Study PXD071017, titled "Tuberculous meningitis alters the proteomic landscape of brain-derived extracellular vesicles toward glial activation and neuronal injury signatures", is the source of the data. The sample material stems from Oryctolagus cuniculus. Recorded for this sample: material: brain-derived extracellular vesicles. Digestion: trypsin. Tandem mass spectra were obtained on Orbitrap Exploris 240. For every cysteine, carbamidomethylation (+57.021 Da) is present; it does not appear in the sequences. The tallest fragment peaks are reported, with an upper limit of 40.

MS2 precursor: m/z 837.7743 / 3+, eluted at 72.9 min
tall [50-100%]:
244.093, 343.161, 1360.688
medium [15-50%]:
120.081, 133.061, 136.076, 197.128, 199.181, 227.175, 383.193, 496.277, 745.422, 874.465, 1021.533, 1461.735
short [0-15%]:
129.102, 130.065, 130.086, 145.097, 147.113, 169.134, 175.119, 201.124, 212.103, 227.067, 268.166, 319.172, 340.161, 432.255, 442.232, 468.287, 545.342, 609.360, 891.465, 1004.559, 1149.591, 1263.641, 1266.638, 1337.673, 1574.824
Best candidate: DQVVPVADIITPNQFEAELLSGR [high]
Mods: none; Molecular formula: C111H179N29O37; Mass error: -0.2 ppm; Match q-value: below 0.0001; Organism: Oryctolagus cuniculus; Observed mass: 2510.301 Da; Residues whose order the peaks leave open: D1-Q2, P5-I9, A17-E18, S21-G22
Annotation: {"175.119": "y(1)+", "319.172": "y(3)+", "432.255": "y(4)+", "545.342": "y(5)+", "745.422": "y(7)+", "874.465": "y(8)+", "1021.533": "y(9)+", "1149.591": "y(10)+", "1263.641": "y(11)+", "1360.688": "y(12)+", "1461.735": "y(13)+", "1574.824": "y(14)+", "244.093": "b(2)+", "343.161": "b(3)+", "442.232": "b(4)+", "227.067": "b(2)-NH3+", "169.134": "int VP-CO", "197.128": "int VP", "199.181": "int II-CO", "201.124": "int LS", "212.103": "int PN", "227.175": "int II", "268.166": "int PVA", "340.161": "int PNQ", "383.193": "int PVAD", "496.277": "int PVADI", "609.360": "int PVADII", "120.081": "imm(F)"}